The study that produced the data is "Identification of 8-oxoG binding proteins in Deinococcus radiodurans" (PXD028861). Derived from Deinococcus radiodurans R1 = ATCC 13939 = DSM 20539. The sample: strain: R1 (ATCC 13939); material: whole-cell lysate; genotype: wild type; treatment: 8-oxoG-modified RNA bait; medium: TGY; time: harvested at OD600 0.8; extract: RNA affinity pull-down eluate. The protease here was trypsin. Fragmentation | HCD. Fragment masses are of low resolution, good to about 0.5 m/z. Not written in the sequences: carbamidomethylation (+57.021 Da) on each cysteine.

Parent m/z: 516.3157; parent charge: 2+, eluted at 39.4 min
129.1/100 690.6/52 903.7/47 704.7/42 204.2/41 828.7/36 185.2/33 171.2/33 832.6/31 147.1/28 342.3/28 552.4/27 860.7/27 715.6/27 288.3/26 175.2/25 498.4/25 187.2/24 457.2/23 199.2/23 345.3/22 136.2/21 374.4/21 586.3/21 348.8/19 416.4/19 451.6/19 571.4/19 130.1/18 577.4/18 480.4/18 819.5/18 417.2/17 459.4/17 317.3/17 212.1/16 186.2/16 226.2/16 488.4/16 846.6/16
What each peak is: 147.1 [y1 +K]; 204.2 [y2 +G]; 317.3 [y3 +I]; 480.4 [y4 +Y]; 690.6 [y6 +PI]; 846.6 [y8 +GV]; 903.7 [y9 +G]; 342.3 [b4]; 552.4 [b6 +PI]; 715.6 [b7 +Y]; 828.7 [b8 +I]; 129.1 [y1-H2O]; 187.2 [y2-NH3]; 226.2 [b3-NH3]; 136.2 [Y immonium]
Candidate peptides:
#1 KGGVPIYIGK - 0.99
Molecular formula: C49H82N12O12
Calculated mass: 1030.6175 Da
Error: -0.6 ppm
Share of listed intensity explained: 47%
Bond coverage: 7 of 9
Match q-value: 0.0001
Source protein: UvrABC system protein C (uvrC, Q9RUN0)
Position in protein: 20-29
Organism: Deinococcus radiodurans